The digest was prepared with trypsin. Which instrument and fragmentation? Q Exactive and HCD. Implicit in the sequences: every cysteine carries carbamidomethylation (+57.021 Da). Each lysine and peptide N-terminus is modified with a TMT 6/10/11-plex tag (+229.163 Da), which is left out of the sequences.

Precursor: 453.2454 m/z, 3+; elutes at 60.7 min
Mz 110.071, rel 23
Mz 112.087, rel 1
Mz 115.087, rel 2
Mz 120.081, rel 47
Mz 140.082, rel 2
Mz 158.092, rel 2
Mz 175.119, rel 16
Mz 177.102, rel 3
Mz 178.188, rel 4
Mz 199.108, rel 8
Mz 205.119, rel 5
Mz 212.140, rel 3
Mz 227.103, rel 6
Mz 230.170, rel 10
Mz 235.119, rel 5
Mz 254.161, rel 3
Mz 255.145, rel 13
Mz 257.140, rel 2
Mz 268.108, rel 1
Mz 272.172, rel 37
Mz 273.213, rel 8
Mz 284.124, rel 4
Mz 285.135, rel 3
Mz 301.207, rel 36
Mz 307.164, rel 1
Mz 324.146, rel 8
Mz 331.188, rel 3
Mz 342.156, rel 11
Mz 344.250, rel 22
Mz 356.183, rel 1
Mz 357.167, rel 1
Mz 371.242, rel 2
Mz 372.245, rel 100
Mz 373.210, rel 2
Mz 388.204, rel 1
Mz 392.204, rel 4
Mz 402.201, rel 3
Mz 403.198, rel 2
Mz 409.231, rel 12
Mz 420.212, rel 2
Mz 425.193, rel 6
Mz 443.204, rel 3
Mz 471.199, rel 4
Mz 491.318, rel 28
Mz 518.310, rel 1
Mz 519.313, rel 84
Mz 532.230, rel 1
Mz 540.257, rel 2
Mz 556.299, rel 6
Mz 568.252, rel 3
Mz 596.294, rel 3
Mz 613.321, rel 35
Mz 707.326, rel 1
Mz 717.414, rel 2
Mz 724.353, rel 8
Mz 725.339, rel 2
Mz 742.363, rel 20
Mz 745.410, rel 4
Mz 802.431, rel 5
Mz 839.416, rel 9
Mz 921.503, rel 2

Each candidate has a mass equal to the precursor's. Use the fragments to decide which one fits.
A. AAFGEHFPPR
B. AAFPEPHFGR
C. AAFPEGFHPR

The answer is C.

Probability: 0.99
Assignments:
175.119 y1
272.172 y2
409.231 y3
205.119 y3^2
556.299 y4
613.321 y5
307.164 y5^2
742.363 y6
839.416 y7
420.212 y7^2
301.207 b1
372.245 b2
519.313 b3
745.410 b5
802.431 b6
158.092 y1-NH3
254.161 y2-H2O
255.145 y2-NH3
392.204 y3-NH3
596.294 y5-NH3
724.353 y6-H2O
725.339 y6-NH3
273.213 a1
344.250 a2
491.318 a3
717.414 a5
199.108 int(PE-CO)
227.103 int(PE)
235.119 int(HP)
257.140 int(FH-CO)
284.124 int(PEG)
285.135 int(FH)
342.156 int(GFH)
471.199 int(EGFH)
568.252 int(PEGFH)
110.071 H immonium
112.087 R-NH3 immonium
120.081 F immonium
230.170 whole tag